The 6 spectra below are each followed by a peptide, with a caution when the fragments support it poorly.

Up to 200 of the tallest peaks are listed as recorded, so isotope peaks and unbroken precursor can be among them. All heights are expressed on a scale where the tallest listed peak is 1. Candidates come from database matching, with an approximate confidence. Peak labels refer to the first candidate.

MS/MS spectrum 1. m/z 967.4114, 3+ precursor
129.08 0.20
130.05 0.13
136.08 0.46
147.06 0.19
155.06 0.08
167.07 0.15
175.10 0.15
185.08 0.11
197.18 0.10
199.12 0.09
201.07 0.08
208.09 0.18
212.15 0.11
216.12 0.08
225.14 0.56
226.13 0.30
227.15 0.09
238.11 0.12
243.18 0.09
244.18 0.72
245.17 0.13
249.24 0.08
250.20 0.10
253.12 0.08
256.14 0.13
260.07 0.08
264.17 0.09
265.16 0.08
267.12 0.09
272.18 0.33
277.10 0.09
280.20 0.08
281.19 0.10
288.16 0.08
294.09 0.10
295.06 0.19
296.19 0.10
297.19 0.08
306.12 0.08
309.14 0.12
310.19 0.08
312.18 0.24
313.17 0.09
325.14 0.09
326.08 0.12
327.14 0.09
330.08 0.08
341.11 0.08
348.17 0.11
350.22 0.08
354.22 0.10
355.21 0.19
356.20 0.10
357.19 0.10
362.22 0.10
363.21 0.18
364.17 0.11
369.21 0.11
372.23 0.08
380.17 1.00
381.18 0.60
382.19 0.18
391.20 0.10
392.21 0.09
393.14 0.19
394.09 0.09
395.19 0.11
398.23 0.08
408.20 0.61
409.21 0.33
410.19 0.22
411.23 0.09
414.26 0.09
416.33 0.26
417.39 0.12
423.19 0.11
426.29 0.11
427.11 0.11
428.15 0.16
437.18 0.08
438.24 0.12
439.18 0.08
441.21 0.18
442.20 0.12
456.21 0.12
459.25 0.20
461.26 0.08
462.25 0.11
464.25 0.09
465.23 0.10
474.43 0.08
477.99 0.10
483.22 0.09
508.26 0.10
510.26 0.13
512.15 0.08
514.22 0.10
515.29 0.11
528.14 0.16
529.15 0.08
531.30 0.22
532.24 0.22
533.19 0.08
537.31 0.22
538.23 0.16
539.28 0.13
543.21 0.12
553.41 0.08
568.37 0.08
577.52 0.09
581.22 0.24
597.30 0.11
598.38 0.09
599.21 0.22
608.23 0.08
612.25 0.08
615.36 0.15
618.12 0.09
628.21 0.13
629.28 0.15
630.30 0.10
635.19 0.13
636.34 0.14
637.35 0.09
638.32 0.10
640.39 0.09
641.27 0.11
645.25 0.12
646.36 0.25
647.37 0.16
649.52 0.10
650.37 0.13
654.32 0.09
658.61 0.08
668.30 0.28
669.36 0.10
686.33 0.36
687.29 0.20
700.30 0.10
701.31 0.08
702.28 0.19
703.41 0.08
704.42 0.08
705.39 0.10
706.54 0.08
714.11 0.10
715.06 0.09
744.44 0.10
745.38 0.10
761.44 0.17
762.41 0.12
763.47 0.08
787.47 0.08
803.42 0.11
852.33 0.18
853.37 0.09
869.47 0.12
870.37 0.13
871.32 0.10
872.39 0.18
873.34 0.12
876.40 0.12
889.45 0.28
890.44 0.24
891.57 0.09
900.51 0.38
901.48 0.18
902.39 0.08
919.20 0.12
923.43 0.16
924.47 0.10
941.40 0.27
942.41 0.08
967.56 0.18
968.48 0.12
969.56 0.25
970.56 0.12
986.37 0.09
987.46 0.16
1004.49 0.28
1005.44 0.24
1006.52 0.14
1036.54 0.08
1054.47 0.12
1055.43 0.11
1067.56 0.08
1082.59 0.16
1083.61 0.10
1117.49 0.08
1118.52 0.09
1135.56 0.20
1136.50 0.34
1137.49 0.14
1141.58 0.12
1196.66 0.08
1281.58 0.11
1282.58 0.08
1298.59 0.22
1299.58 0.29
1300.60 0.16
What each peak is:
y2 244.18
b2 225.14
y8 900.51
b7 686.33
b7-H2O 668.30
b10 941.40
b6-H2O 581.22
b3 312.18
b6 599.21
b7 13C 687.29
y4 459.25
y1 147.06
y8 13C 901.48
b4 441.21
b10-H2O 923.43
y10-H3PO4 1082.59
b5-H2O 510.26
b9 870.37
b11 1054.47
b12 1141.58
y7 803.42
b4-H2O 423.19
b7-H2O 13C 669.36
a2 197.18
b10-H2O 13C 924.47
y10-H3PO4 13C 1083.61
y3-H2O 354.22
y11-H3PO4 1196.66
b11-H2O 1036.54
b10 13C 942.41
y3 372.23
y9 1067.56
Proposed sequence: SHSESASPSALSSS[+79.9663]PNNLS[+79.9663]PTGWSQPK - 60%; else SHSESASPSALSS[+79.9663]SPNNLS[+79.9663]PTGWSQPK - 20%; else SHSESASPSALSS[+79.9663]S[+79.9663]PNNLSPTGWSQPK - 10%
Too few site-determining ions to place the modification firmly.
Protein: RAF proto-oncogene serine/threonine-protein kinase (Raf1, Q99N57)
Location: 283-309

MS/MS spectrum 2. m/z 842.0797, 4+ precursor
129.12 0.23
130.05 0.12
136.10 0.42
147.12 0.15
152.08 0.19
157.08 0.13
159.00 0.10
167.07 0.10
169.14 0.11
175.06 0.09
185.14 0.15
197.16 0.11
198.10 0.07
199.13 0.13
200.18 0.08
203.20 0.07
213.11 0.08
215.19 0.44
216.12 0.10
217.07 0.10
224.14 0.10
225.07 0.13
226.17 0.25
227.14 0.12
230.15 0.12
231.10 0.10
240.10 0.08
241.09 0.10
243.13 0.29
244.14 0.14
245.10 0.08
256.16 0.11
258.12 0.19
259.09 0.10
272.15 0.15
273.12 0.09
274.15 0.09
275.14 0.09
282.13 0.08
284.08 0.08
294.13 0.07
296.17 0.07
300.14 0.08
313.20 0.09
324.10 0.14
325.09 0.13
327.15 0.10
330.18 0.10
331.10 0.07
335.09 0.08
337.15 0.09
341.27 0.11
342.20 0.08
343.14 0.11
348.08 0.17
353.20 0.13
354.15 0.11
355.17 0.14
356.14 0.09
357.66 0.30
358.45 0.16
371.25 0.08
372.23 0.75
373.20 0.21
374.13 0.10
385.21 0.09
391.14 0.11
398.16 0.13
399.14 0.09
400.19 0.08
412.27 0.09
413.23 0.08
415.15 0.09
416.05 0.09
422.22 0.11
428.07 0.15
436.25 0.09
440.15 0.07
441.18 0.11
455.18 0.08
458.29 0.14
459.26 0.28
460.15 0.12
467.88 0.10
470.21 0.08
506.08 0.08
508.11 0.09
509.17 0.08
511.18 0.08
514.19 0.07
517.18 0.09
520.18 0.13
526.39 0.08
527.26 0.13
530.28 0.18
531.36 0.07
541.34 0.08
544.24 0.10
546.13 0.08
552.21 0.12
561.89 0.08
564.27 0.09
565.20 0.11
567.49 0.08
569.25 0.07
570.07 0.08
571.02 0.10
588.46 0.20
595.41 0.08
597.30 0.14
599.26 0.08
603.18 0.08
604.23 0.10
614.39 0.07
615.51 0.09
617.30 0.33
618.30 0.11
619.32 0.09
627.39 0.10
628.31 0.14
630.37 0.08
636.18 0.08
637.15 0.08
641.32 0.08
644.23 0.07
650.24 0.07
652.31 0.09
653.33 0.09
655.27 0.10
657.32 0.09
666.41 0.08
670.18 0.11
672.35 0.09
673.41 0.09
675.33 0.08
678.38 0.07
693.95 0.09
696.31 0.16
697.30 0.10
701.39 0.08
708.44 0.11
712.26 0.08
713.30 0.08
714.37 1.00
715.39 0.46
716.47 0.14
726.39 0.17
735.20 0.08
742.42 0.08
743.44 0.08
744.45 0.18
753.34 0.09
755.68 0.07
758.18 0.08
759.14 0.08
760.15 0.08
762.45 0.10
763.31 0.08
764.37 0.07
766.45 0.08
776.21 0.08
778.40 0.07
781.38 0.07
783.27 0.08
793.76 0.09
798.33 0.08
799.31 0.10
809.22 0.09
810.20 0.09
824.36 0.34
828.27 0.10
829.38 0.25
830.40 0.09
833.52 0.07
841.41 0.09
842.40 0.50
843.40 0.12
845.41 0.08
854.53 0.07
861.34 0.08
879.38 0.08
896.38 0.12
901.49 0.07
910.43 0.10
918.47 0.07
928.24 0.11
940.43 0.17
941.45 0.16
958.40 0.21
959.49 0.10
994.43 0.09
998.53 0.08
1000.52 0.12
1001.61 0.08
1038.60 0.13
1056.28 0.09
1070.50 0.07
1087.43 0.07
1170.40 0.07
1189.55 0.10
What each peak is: none
Proposed sequence: not identified

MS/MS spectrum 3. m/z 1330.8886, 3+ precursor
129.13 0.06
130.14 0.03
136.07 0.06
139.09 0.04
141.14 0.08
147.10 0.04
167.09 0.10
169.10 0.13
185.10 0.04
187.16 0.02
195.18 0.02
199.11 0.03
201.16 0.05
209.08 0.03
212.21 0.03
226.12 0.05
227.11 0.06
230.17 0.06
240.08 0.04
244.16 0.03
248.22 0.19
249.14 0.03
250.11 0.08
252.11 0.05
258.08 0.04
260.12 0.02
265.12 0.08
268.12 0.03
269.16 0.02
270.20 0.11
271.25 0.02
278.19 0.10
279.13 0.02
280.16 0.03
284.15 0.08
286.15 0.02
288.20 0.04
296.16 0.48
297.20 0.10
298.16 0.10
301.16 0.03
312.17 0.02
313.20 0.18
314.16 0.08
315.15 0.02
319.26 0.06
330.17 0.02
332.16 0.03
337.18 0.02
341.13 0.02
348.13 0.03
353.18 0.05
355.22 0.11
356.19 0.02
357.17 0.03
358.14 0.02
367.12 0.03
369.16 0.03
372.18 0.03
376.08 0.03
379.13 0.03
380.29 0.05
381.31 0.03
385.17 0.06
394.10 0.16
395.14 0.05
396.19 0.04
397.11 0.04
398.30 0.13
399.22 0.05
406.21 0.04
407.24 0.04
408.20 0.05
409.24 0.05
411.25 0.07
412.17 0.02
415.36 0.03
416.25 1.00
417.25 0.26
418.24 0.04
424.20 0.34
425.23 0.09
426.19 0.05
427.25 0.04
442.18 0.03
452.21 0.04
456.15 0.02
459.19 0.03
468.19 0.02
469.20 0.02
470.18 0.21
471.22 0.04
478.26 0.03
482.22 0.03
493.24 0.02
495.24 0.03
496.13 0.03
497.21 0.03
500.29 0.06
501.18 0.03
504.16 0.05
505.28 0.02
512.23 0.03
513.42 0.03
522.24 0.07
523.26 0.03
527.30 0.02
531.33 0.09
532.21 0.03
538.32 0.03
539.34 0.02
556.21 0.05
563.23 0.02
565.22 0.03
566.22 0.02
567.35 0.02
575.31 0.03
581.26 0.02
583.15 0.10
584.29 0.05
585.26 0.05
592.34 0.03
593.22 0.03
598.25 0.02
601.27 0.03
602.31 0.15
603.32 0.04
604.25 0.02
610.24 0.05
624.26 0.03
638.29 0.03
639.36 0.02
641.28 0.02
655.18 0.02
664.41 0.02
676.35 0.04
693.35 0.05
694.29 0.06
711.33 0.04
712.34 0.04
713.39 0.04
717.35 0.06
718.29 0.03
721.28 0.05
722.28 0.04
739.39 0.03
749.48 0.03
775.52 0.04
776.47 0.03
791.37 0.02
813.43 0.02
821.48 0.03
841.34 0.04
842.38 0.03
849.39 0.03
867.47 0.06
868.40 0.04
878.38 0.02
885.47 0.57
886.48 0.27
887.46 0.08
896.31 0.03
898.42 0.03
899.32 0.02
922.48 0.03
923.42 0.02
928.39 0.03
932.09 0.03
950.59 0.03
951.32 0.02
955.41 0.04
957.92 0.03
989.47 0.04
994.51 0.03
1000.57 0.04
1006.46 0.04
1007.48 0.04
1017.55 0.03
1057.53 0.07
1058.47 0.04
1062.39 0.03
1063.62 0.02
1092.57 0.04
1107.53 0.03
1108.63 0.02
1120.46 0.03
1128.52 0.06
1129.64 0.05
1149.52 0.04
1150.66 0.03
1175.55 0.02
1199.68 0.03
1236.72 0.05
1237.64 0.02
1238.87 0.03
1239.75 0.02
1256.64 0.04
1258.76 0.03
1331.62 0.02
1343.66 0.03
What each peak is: none
Proposed sequence: no confident match

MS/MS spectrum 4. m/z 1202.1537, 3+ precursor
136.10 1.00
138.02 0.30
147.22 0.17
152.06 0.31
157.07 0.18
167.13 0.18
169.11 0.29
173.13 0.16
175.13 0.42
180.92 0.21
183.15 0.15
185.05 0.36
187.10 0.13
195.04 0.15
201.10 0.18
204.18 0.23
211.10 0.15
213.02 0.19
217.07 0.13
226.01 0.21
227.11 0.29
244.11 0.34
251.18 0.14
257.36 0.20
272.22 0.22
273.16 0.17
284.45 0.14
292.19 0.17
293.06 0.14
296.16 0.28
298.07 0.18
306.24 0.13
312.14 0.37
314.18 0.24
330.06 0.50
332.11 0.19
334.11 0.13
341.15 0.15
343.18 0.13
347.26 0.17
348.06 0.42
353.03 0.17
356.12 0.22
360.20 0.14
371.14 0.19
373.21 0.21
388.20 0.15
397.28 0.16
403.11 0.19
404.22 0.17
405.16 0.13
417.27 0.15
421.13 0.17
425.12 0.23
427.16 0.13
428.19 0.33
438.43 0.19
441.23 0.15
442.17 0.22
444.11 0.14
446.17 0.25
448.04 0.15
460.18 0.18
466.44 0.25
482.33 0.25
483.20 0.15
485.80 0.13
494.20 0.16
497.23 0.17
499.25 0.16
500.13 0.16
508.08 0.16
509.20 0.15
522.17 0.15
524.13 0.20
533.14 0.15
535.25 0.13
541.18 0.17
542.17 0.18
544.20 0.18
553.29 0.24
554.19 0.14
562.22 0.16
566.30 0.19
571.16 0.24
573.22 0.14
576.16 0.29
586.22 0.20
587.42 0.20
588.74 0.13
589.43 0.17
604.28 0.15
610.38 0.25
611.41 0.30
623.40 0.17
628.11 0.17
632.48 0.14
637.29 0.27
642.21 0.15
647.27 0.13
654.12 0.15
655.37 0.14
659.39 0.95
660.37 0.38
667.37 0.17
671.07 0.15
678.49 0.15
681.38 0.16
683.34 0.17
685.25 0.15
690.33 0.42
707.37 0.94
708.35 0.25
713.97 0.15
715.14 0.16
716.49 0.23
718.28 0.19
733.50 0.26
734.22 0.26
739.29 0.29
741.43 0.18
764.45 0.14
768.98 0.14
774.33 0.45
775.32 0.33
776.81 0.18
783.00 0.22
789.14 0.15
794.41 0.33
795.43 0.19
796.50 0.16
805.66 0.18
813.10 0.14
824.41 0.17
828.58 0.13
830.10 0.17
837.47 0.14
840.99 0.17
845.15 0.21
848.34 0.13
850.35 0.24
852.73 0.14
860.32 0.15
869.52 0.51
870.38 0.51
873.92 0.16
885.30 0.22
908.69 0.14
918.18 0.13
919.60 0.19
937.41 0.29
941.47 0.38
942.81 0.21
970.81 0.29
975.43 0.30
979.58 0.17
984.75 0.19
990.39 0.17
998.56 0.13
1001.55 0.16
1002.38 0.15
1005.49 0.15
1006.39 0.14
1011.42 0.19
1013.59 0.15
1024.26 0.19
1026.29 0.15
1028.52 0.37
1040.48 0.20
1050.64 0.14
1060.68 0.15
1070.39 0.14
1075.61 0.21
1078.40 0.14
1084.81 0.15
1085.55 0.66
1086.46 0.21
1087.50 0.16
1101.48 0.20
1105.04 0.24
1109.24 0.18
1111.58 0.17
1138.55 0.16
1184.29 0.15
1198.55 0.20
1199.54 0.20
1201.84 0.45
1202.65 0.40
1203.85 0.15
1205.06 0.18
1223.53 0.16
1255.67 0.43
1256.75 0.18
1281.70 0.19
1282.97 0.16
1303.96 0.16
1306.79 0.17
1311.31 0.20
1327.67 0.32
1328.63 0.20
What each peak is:
imm(Y) 136.10
b5 659.39
y6 707.37
y10 1085.55
b5²⁺ 330.06
b6 774.33
y12 1255.67
y1 175.13
y8 941.47
b5 13C 660.37
y9 1028.52
b2 244.11
y7 794.41
b7 937.41
b2-NH3 227.11
y5 610.38
y6 13C 708.35
y4 553.29
y10 13C 1086.46
y11 1198.55
y7 13C 795.43
y12 13C 1256.75
b4 522.17
b3-H2O 341.15
Proposed sequence: NEDYHDYSSTDVSPEES[+79.9663]PSEGLGSFSPGSYQR via the M+1 peak - 45%; else NEDYHDYSSTDVS[+79.9663]PEESPSEGLGSFSPGSYQR via the M+1 peak - 30%; else NEDYHDYSSTDVSPEESPS[+79.9663]EGLGSFSPGSYQR via the M+1 peak - 15%
Too few site-determining ions to place the modification firmly.
Protein: Proton-coupled amino acid transporter 1 (Slc36a1, Q8K4D3)
Location: 8-39

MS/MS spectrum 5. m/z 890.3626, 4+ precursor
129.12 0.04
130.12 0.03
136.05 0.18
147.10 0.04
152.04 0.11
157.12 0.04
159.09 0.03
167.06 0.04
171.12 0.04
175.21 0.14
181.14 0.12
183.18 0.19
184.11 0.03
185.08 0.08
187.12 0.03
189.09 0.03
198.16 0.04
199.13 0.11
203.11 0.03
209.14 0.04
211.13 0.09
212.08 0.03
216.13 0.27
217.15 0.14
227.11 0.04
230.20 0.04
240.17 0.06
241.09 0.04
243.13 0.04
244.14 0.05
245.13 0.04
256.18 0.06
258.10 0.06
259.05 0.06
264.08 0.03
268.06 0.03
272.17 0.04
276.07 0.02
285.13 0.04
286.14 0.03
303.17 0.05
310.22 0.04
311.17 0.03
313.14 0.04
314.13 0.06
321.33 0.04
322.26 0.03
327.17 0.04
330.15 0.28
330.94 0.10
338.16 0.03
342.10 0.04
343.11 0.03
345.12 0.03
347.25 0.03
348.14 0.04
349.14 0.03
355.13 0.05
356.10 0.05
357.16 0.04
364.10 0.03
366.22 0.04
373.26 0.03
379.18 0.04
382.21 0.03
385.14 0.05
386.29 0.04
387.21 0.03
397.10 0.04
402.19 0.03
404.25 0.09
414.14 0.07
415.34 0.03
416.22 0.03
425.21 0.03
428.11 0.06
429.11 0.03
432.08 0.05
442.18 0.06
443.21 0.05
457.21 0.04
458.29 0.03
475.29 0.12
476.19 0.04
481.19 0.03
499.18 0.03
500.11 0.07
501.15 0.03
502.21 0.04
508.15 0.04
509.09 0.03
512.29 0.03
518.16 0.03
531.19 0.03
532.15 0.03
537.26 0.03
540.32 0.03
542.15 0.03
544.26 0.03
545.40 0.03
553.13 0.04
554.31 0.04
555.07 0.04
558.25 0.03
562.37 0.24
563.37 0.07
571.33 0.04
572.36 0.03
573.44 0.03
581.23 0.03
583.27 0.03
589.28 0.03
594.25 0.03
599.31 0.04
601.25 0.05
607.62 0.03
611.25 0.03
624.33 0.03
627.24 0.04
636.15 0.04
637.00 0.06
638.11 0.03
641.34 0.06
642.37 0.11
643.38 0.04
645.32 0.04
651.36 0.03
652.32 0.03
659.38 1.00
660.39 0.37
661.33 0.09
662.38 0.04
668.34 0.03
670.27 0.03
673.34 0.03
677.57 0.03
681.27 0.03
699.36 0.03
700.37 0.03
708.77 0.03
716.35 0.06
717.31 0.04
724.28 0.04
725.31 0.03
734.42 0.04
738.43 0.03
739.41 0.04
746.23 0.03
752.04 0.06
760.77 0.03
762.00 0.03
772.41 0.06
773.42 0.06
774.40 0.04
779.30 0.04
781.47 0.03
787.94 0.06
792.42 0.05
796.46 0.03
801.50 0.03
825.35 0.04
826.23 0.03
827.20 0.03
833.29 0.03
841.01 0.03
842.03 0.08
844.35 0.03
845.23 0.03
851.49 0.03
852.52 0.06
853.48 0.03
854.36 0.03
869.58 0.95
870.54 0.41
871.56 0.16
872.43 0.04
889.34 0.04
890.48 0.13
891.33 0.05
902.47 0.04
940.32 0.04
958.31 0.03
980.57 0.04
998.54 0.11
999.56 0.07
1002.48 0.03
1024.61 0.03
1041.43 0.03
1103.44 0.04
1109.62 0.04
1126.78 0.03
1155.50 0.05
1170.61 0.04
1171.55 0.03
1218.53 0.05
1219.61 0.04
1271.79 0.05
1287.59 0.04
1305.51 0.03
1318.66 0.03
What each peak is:
y7 659.38
y9 869.58
y9 13C 870.54
y3-NH3 or y7²⁺ 330.15
b2 216.13
y6 562.37
imm(Y) 136.05
y1 175.21
y5 475.29
y10 998.54
y7-NH3 or b6-H2O 642.37
b3²⁺ 152.04
b2-NH3 199.13
y4 404.25
y10 13C 999.56
y6 13C 563.37
b3 303.17
b10 1155.50
y5 13C 476.19
y3 347.25
Proposed sequence: SQSELDDQHDYDS[+79.9663]VASDEDTDQEPLPSAGATR - 50%; else SQSELDDQHDYDSVAS[+79.9663]DEDTDQEPLPSAGATR - 30%; else SQSELDDQHDYDSVASDEDT[+79.9663]DQEPLPSAGATR - 15%
Too few site-determining ions to place the modification firmly.
Protein: ARF GTPase-activating protein GIT1 (Git1, Q68FF6)
Location: 382-413

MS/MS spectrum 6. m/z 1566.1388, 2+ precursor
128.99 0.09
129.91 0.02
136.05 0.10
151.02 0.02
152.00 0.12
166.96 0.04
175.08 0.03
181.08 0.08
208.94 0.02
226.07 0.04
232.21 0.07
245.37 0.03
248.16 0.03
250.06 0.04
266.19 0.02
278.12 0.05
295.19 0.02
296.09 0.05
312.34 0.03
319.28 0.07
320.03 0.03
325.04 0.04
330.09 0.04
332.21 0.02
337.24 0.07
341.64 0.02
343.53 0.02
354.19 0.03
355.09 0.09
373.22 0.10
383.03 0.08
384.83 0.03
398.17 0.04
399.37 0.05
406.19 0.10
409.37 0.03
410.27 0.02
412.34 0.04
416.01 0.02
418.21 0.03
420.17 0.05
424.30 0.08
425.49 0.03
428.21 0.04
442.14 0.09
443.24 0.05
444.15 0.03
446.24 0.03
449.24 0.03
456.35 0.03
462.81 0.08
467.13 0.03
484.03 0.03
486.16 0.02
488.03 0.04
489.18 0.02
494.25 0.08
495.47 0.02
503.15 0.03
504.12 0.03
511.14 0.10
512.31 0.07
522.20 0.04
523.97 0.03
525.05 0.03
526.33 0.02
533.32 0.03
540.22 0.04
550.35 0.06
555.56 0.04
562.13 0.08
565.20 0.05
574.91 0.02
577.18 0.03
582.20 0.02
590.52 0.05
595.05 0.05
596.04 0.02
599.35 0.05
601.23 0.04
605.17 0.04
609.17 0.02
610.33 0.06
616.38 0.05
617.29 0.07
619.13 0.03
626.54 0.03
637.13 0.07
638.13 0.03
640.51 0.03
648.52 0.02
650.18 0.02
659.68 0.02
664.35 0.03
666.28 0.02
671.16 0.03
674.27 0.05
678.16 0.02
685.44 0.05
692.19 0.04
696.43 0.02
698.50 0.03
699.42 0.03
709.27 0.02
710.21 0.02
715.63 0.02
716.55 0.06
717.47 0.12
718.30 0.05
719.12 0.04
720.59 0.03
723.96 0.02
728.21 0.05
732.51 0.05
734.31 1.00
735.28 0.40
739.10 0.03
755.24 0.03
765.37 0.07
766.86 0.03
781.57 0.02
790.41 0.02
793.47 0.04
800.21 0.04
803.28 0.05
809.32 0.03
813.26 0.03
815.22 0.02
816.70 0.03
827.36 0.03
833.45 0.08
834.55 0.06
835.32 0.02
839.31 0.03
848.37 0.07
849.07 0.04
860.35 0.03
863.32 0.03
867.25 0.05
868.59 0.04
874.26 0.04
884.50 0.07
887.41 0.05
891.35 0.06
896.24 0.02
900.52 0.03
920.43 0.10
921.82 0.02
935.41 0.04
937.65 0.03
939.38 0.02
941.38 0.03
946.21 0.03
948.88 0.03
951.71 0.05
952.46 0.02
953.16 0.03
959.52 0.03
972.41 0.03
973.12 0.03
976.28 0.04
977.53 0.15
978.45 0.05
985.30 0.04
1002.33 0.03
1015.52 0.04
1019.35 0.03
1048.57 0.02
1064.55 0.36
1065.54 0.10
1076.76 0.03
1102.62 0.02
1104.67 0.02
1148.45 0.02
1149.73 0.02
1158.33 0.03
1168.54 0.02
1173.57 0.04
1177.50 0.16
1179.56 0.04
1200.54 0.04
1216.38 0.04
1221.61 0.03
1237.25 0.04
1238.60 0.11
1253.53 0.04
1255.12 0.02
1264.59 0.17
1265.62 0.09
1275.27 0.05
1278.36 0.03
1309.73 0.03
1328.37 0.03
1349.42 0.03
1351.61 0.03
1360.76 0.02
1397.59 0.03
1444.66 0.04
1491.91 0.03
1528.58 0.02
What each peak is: none
Proposed sequence: not identified

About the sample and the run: The sample material stems from Mus musculus. For these measurements the instrument was Orbitrap Fusion Lumos. Expect fragment mass errors of up to 0.5 m/z.